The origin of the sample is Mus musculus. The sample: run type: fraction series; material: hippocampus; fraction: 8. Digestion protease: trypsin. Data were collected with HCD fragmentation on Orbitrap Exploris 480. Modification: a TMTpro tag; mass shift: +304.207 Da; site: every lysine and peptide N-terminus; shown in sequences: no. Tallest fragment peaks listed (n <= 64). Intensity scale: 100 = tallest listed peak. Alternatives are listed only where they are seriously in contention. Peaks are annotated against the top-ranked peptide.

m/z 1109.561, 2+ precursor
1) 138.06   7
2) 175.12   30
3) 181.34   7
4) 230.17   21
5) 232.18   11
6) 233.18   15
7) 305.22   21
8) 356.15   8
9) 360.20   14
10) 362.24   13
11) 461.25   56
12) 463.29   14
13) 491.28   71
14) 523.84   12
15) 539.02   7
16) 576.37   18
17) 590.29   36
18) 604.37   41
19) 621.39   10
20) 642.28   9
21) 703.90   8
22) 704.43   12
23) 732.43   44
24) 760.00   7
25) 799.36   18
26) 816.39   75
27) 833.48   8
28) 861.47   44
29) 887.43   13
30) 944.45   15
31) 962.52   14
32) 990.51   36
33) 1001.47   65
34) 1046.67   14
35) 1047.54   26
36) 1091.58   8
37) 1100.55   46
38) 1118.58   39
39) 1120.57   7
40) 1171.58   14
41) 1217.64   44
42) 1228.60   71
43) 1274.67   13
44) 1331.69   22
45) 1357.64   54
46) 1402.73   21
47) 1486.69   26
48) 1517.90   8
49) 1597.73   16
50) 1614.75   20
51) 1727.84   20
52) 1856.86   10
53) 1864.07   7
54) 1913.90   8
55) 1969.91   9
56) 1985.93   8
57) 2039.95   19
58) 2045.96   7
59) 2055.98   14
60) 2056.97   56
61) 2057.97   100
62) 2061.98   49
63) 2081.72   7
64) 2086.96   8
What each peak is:
y(1)+ 175.12
y(3)+ 360.20
y(4)+ 461.25
y(5)+ 590.29
y(7)+ 816.39
y(8)+ 887.43
y(9)+ 944.45
y(10)+ 1001.47
y(11)+ 1100.55
y(12)+ 1171.58
y(13)+ 1228.60
y(14)+ 1357.64
y(15)+ 1486.69
y(16)+ 1614.75
y(17)+ 1727.84
y(18)+ 1856.86
b(1)+ 362.24
b(2)+ 491.28
b(3)+ 604.37
b(4)+ 732.43
b(5)+ 861.47
b(6)+ 990.51
b(7)+ 1047.54
b(8)+ 1118.58
b(9)+ 1217.64
b(10)+ 1274.67
b(11)+ 1331.69
b(12)+ 1402.73
y(7)-NH3+ 799.36
y(16)-NH3+ 1597.73
a(2)+ 463.29
a(3)+ 576.37
a(4)+ 704.43
a(5)+ 833.48
a(6)+ 962.52
internal-PEE 356.15
internal-PEETGQ 642.28
tag ion 305.22
Interpretation: GELQEEGAVGGAPEETGQR
Conf.: firm
PTMs: only the fixed ones | Molecular formula: C85[13C]7H149N25[15N]2O36 | Explained intensity: 72% | Protein: Pecanex-like protein 3 (Pcnx3, Q8VI59) | Residues the ladder does not order: P13-E14, G17-Q18